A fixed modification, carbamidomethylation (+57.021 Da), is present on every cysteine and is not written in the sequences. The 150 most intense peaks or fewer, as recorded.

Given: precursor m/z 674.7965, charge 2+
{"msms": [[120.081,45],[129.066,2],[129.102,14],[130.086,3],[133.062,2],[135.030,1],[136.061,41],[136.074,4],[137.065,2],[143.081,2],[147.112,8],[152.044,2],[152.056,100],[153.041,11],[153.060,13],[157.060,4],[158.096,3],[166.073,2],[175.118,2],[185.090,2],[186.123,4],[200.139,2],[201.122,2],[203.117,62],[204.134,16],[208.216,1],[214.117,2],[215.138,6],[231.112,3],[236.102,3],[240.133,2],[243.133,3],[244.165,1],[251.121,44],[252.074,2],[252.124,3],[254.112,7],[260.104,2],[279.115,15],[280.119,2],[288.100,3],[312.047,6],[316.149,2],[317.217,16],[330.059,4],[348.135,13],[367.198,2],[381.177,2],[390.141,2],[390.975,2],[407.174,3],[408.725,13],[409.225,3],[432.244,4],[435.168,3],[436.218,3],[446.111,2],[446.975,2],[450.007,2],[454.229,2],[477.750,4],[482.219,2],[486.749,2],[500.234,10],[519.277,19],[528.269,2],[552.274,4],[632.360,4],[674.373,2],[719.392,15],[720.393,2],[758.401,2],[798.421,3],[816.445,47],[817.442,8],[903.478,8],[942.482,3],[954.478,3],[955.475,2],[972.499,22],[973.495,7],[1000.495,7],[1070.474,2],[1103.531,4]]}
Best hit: FMS(+79.97)SPSLSDLGK
P(correct): 0.99
Other contenders: n/a
Calculated monoisotopic mass: 1347.5782 Da
Share of listed intensity explained: 51%
Bond coverage: 10 of 11
Protein match: Proline-rich protein 5 (PRR5, P85299)
Measured neutral mass: 1347.578 Da
Stretches of unproven order: F1-M2
Ion assignments: [(147.112, "y1"), (204.134, "y2"), (317.217, "y3"), (432.244, "y4"), (519.277, "y5"), (632.360, "y6"), (719.392, "y7"), (816.445, "y8"), (408.725, "y8²⁺"), (903.478, "y9"), (1070.474, "y10"), (279.115, "b2"), (446.111, "b3"), (129.102, "y1-H2O"), (130.086, "y1-NH3"), (186.123, "y2-H2O"), (972.499, "y10-H3PO4"), (486.749, "y10-H3PO4²⁺"), (1103.531, "y11-H3PO4"), (552.274, "y11-H3PO4²⁺"), (348.135, "b3-H3PO4"), (435.168, "b4-H3PO4"), (251.121, "a2"), (185.090, "int. SP"), (201.122, "int. SL"), (316.149, "int. LSD"), (500.234, "int. PSLSD"), (120.081, "immonium F"), (252.124, "a2+i"), (280.119, "b2+i"), (409.225, "y8²⁺+i"), (720.393, "y7+i"), (817.442, "y8+i"), (973.495, "y10-H3PO4+i")]

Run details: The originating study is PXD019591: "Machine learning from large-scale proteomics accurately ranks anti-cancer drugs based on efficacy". The sample derives from Homo sapiens. Sample conditions: material: cancer cell line. The enzyme used for digestion was trypsin. Spectra were acquired by HCD fragmentation; the instrument was Q Exactive Plus.